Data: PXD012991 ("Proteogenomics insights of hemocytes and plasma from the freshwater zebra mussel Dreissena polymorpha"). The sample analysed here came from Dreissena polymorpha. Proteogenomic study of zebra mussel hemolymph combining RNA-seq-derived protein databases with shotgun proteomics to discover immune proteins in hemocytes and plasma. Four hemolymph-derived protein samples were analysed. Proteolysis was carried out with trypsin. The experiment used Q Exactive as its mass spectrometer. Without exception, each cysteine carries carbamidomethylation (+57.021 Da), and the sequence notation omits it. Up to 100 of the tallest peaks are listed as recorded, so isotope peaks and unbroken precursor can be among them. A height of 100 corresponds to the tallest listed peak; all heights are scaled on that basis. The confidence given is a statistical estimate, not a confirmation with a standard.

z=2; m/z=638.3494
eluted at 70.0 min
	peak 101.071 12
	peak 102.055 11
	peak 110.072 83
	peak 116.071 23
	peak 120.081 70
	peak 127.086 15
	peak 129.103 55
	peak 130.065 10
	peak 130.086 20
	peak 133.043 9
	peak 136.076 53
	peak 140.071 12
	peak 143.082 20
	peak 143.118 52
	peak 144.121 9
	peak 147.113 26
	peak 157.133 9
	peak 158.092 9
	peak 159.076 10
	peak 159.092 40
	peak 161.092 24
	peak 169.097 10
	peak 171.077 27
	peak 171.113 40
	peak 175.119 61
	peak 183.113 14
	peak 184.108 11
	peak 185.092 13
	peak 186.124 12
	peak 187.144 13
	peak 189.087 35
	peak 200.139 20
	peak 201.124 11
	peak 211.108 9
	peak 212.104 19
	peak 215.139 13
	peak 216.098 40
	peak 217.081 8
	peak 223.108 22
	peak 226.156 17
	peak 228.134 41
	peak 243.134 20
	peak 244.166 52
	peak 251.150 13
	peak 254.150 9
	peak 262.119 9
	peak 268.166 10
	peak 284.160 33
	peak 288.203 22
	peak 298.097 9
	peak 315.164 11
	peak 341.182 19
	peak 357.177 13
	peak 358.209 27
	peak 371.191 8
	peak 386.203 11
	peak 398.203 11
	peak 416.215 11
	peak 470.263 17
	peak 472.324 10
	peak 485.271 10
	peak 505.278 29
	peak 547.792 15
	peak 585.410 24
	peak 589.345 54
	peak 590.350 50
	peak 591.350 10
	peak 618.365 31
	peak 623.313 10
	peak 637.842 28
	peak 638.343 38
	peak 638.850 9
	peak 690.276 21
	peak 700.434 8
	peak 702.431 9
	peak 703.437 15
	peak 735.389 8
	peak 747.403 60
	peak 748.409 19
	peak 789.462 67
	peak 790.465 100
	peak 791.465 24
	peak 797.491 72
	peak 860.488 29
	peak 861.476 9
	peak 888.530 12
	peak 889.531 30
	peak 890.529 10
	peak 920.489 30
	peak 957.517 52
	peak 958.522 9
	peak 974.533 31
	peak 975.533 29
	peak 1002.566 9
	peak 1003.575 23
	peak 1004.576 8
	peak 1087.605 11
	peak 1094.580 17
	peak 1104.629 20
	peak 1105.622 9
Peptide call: STLNIEIFNPK, 0.99
Elemental formula: C58H94N14O18
Precursor mass error: -2.2 ppm
Backbone bonds with an ion: 9 of 10
Protein: Uncharacterized protein (DPMN_108715, A0A9D4K9F4)
Protein positions: 197-207
Neutral mass: 1274.684 Da
Residues whose order the peaks leave open: S1-T2
What each peak is:
  147.11 y1
  244.17 y2
  358.21 y3
  505.28 y4
  618.37 y5
  747.40 y6
  860.49 y7
  974.53 y8
  189.09 b2
  416.22 b4
  129.10 y1-H2O
  130.09 y1-NH3
  226.16 y2-H2O
  341.18 y3-NH3
  171.08 b2-H2O
  284.16 b3-H2O
  398.20 b4-H2O
  161.09 a2
  357.18 internal-NIE
  470.26 internal-LNIE
  102.06 imm. E
  120.08 imm. F
  748.41 y6 13C
  975.53 y8 13C
Likely co-fragmented peptide: QTTDFDIHCPDLALIR, 3+, precursor 638.99. Ions: y1 175.12, y2 288.20, y4 472.32, y5 585.41, y6 700.43, y7 797.49, y8 957.52, y9 1094.58